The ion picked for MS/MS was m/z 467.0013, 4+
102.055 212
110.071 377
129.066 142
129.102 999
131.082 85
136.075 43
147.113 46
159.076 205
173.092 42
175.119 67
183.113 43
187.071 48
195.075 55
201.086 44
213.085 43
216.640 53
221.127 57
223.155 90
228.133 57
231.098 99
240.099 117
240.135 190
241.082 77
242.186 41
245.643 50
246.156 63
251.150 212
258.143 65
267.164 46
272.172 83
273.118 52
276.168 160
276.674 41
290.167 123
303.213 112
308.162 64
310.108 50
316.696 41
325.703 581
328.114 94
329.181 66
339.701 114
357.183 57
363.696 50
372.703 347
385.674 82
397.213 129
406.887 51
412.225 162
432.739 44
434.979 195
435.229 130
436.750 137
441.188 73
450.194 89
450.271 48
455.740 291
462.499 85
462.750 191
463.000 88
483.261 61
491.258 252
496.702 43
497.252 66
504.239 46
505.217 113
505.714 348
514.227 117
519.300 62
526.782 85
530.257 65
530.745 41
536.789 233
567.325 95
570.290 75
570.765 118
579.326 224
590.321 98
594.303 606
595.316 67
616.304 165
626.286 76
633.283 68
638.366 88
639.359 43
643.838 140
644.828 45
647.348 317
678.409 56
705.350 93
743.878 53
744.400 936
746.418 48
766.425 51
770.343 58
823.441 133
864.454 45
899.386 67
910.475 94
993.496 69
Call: HLKAEVDAEKPGATDRK, 99%
Calculated mass: 1863.9803 Da; Precursor error: -2.2 ppm; Matched intensity: 49%; Taxon: Homo sapiens; Observed mass: 1863.976 Da; Order not fixed by the main ion series: A4-E5, A13-T14
Matched peaks: 102.06 (imm E) | 110.07 (imm H) | 129.10 (y1-H2O) | 147.11 (y1) | 216.64 (b4-H2O²⁺) | 223.16 (a2) | 251.15 (b2) | 290.17 (b5²⁺) | 303.21 (y2) | 329.18 (internal KAE) | 339.70 (b6²⁺) | 363.70 (y7-H2O²⁺) | 372.70 (y7²⁺) | 397.21 (b7²⁺) | 406.89 (b11³⁺) | 432.74 (y16⁴⁺) | 436.75 (y8²⁺) | 462.50 (parent-H2O⁴⁺) | 462.75 (parent-NH3⁴⁺) | 463.00 (parent-NH3⁴⁺ 13C) | 483.26 (b14³⁺) | 497.25 (b9²⁺) | 536.79 (y10²⁺) | 579.33 (b5) | 590.32 (y5) | 594.30 (y11²⁺) | 643.84 (y12²⁺) | 647.35 (y6) | 743.88 (y14²⁺) | 744.40 (y7) | 864.45 (b8) | 993.50 (b9)

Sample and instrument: Species: Homo sapiens. The digesting enzyme was trypsin. Frag. method: HCD.